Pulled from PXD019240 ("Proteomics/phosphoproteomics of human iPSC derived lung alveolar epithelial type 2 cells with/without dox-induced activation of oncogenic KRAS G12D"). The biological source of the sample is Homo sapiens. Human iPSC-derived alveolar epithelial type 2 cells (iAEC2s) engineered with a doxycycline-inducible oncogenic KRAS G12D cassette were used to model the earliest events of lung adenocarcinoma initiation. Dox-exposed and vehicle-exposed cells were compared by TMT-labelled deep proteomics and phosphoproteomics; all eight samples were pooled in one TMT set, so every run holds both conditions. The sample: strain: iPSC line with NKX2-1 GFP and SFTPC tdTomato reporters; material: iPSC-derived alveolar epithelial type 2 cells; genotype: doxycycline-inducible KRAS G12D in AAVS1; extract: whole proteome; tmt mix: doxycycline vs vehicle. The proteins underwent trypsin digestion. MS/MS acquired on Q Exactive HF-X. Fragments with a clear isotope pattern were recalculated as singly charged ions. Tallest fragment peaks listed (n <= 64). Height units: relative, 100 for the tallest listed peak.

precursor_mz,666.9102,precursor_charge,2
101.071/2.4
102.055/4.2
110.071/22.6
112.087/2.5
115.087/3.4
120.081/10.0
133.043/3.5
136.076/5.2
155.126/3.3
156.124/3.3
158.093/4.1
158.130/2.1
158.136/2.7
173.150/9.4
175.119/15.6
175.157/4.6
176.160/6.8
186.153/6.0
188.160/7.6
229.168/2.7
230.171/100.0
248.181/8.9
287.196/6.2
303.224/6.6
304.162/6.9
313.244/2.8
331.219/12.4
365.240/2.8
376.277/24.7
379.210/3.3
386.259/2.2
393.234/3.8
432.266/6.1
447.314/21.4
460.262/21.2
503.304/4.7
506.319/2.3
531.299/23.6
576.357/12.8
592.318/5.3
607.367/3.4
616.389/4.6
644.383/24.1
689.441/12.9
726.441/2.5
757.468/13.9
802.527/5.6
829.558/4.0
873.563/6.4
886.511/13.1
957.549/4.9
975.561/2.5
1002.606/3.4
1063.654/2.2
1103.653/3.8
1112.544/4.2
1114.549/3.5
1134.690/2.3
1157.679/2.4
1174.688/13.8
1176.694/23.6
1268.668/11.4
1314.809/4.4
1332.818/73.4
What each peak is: 376.277 [y1], 447.314 [y2], 576.357 [y3], 689.441 [y4], 802.527 [y5], 873.563 [y6], 1002.606 [y7], 331.219 [b1], 460.262 [b2], 531.299 [b3], 644.383 [b4], 757.468 [b5], 886.511 [b6], 957.549 [b7], 303.224 [a1], 432.266 [a2], 503.304 [a3], 616.389 [a4], 1332.818 [precursor], 102.055 [immonium E], 230.171 [intact tag]
Plausible peptides:
1. [+229.1629]-TEALLEAK[+229.1629]: confident, 99%
Chemical formula: C54[13C]8H107N11[15N]2O18
Calculated monoisotopic mass: 1331.8066 Da
Precursor error: -0.6 ppm
Protein: Golgin subfamily A member 4 (GOLGA4, Q13439)
Location: 1224-1231
Precursor neutral mass: 1331.806 Da
Stretches of unproven order: none